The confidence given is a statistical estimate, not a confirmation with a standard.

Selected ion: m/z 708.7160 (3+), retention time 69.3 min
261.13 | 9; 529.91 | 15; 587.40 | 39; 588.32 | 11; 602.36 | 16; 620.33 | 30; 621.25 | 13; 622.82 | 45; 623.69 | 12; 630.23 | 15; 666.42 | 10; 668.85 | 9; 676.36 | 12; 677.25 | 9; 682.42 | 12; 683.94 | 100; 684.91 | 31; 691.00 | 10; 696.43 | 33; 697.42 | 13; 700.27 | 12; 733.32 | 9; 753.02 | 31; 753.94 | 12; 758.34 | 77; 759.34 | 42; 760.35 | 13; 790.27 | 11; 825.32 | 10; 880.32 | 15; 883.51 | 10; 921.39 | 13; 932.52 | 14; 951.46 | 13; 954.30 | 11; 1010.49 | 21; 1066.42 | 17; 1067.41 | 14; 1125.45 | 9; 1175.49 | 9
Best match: RLFIIDYHDAFLPYVNK [very high]
Mods: none | Chemical formula: C103H150N24O25 | Share of listed intensity explained: 68% | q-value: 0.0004 | Precursor neutral mass: 2123.126 Da | Order taken from the database: R1-D6, P13-V15, N16-K17
Matched peaks: 261.13 = y_2; 529.91 = b_8(2+); 587.40 = b_9(2+); 602.36 = y_10(2+); 620.33 = y_5; 621.25 = y_5+i; 622.82 = b_10(2+); 683.94 = y_11(2+); 696.43 = b_11(2+); 733.32 = y_6; 753.02 = b_12(2+); 758.34 = b_6; 759.34 = b_6+i; 880.32 = y_7; 921.39 = b_7; 932.52 = b_15(2+); 951.46 = y_8; 1066.42 = y_9; 1067.41 = y_9+i

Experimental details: Proteolysis was carried out with trypsin. The method of fragmentation was CID. MS2 resolution: low (0.5 m/z tolerance).